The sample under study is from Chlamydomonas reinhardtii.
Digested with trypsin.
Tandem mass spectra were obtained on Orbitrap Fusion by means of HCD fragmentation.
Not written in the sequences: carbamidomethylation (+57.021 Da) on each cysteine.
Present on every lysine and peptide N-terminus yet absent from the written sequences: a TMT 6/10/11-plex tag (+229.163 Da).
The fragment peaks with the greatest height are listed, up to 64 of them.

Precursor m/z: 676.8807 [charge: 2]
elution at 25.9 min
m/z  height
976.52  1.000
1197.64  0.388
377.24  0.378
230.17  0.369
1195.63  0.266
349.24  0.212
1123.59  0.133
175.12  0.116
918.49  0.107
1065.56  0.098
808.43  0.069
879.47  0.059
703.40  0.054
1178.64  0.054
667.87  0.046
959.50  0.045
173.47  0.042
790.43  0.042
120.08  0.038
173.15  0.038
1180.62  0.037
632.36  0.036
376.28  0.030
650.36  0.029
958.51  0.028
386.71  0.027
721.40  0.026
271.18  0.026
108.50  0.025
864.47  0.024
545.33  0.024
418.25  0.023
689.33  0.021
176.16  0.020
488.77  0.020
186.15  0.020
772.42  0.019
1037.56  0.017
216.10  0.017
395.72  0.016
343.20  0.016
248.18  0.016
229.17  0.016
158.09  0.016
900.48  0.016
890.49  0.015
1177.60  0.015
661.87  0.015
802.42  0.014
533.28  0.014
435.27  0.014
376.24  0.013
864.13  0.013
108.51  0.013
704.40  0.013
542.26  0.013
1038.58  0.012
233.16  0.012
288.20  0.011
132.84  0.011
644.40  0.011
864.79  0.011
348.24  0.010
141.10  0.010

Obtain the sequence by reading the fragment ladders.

The precursor ion at m/z 676.8807 carries charge 2+, so its neutral mass is 1351.747 Da.

y ladder as read from the C-terminus, with water plus a proton (19.018) as the base:
y1 175.12: +156.10 = R
y2 288.20: +113.08 = L/I
y3 435.27: +147.07 = F
y5 650.36: +215.09 = a gap that may be N + T, or Q + S (this step gives no order)
y6 721.40: +71.04 = A
y7 808.43: +87.03 = S
y8 879.47: +71.04 = A
y9 976.52: +97.05 = P
Last y ion to whole peptide (MH+): 376.23 = F with the terminal +229.16

With a proton (1.007) as the starting point, the b ladder from the N-terminus reads:
b1 377.24: +376.23 = F with the terminal +229.16
b3 545.33: +168.09 = a gap that may be A + P (this step gives no order)
b4 632.36: +87.03 = S
b5 703.40: +71.04 = A
b6 790.43: +87.03 = S
b7 918.49: +128.06 = Q
b8 1065.56: +147.07 = F
b9 1178.64: +113.08 = L/I
From the last b ion up to MH+ less water: 156.10 = R

Peptide matched to the spectrum: FPASASQFIR, computed mass 1351.745 Da. Note that the steps do not separate L from I.

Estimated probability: 99%
Marked peaks: y9 = 976.52 | b1 = 377.24 | cleaved tag = 230.17 | a1 = 349.24 | y1 = 175.12 | b7 = 918.49 | b8 = 1065.56 | y7 = 808.43 | y8 = 879.47 | b5 = 703.40 | b9 = 1178.64 | parent-H2O^2 = 667.87 | y9-NH3 = 959.50 | b6 = 790.43 | imm(F) = 120.08 | b4 = 632.36 | y5 = 650.36 | y9-H2O = 958.51 | y6 = 721.40 | y2-NH3 = 271.18 | b3 = 545.33 | y3-NH3 = 418.25 | y9^2 = 488.77 | b6-H2O = 772.42 | a8 = 1037.56 | internal SQ = 216.10 | y7-H2O^2 = 395.72 | y1-NH3 = 158.09 | b7-H2O = 900.48 | y3 = 435.27 | internal PASASQ = 542.26 | y2 = 288.20